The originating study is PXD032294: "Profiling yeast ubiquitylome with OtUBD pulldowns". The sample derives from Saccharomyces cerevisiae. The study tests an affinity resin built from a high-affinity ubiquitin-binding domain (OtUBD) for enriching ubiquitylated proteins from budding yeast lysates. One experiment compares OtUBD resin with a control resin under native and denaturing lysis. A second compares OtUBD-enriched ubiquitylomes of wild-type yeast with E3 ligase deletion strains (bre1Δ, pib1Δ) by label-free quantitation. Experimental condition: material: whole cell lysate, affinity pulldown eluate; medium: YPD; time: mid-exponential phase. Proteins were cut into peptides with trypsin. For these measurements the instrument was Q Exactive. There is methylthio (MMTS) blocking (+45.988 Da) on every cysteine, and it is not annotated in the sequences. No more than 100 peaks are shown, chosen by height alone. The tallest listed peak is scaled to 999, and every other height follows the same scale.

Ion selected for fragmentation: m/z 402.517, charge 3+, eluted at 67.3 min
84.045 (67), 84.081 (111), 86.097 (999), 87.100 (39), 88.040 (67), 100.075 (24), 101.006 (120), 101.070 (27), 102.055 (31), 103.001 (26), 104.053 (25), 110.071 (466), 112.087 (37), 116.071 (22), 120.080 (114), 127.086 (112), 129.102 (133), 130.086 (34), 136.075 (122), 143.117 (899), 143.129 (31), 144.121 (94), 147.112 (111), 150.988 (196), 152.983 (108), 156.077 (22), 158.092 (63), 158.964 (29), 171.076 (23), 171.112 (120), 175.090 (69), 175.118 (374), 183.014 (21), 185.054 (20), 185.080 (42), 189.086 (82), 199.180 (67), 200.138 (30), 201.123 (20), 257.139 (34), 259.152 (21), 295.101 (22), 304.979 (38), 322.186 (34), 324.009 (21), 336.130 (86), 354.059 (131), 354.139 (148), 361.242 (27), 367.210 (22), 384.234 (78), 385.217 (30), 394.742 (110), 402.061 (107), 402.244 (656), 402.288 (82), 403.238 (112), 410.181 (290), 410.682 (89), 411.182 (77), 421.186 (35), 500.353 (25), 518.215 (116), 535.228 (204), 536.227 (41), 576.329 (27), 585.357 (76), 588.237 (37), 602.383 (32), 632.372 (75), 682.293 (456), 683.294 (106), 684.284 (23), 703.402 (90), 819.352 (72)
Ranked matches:
- GLSEHFNMDR (99%)
Modified residues: none
Elemental formula: C50H76N16O17S
Calculated mass: 1204.5295 Da
Bonds covered: 6 of 9
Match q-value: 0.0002
Taxon: Saccharomyces cerevisiae
Order not shown by the fragments: G1-L2, S3-E4, M8-D9
Peaks accounted for: 84.045 = E-H2O immonium | 86.097 = L/I immonium | 87.100 = L/I immonium 13C | 88.040 = D immonium | 102.055 = E immonium | 104.053 = M immonium | 110.071 = H immonium | 112.087 = R-NH3 immonium | 120.080 = F immonium | 143.117 = a2+ | 144.121 = a2+ 13C | 158.092 = y1-NH3+ | 171.112 = b2+ | 175.118 = y1+ | 201.123 = int. LS | 336.130 = int. SEH-H2O | 354.139 = int. SEH | 410.181 = y6++ | 410.682 = y6++ 13C | 411.182 = y6++ 13C2 | 421.186 = y3+ | 518.215 = y8++ | 535.228 = y4+ | 536.227 = y4+ 13C | 682.293 = y5+ | 683.294 = y5+ 13C | 819.352 = y6+